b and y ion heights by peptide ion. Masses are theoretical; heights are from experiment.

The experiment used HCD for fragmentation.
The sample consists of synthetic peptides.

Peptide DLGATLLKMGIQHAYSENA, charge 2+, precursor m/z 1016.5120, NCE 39
204.098	10 [y2]
229.118	64 [b2]
286.140	100 [b3]
357.177	30 [b4]
458.225	33 [b5]
571.309	22 [b6]
684.393	9 [b7]
725.398	5 [b14^2]
791.332	9 [y7]
943.528	6 [b9]
958.999	4 [y18^2]
1000.550	11 [b10]
1241.692	9 [b12]

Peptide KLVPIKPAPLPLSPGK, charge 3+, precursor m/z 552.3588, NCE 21
147.113	9 [y1]
242.186	7 [b2]
299.682	19 [y6^2]
341.255	47 [b3]
404.750	22 [y8^2]
424.292	16 [b8^2]
488.795	18 [y10^2]
529.360	37 [b10^2]
598.356	50 [y6]
657.911	100 [y13^2]
679.487	11 [b6]
763.987	33 [y15^2]
808.493	12 [y8]
847.576	16 [b8]
976.583	10 [y10]

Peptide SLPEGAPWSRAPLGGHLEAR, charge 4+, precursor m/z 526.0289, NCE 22
201.123	14 [b2]
246.156	1 [y2]
298.176	1 [b3]
375.199	1 [y3]
475.264	1 [y9^2]
488.283	1 [y4]
516.279	3 [y14^3]
539.958	2 [y15^3]
558.966	9 [y16^3]
601.980	5 [y17^3]
625.320	1 [b12^2]
632.349	1 [y12^2]
634.331	100 [y18^3]
682.363	1 [y6]
739.385	1 [y7]
773.916	4 [y14^2]
809.434	1 [y15^2]
837.945	3 [y16^2]